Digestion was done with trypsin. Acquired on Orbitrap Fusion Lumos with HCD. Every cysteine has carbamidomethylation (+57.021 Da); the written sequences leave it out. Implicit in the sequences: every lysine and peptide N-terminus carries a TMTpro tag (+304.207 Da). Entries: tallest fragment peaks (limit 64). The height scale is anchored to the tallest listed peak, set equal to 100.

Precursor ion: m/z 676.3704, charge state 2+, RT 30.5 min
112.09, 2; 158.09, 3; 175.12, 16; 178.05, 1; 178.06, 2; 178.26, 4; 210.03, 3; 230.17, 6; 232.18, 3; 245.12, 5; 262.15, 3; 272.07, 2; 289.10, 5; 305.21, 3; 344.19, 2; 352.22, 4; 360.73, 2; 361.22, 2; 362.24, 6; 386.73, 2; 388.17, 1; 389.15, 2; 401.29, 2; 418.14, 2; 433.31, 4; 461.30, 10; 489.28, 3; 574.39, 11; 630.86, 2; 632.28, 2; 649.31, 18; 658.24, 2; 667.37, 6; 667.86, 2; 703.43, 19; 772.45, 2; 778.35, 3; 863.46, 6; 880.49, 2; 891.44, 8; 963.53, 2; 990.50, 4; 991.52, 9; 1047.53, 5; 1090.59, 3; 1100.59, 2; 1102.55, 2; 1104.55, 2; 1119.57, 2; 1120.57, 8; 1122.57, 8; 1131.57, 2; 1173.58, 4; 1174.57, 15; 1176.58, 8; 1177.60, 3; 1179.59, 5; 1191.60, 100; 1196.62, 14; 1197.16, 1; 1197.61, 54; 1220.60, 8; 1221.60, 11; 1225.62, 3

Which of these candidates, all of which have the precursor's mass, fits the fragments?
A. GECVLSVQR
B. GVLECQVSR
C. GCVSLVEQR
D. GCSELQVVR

Best fit: B
Matching b and y ions: 6 for A, 15 for B, 4 for C and 4 for D.

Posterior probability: 0.99
Ion assignments: {"175.12": "y1", "262.15": "y2", "361.22": "y3", "489.28": "y4", "649.31": "y5", "778.35": "y6", "891.44": "y7", "990.50": "y8", "362.24": "b1", "461.30": "b2", "574.39": "b3", "703.43": "b4", "863.46": "b5", "991.52": "b6", "1090.59": "b7", "158.09": "y1-NH3", "245.12": "y2-NH3", "344.19": "y3-NH3", "632.28": "y5-NH3", "433.31": "a2", "963.53": "a6", "667.37": "precursor-H2O++", "667.86": "precursor-NH3++", "388.17": "int CQV", "418.14": "int ECQ", "112.09": "immonium R-NH3", "305.21": "whole tag"}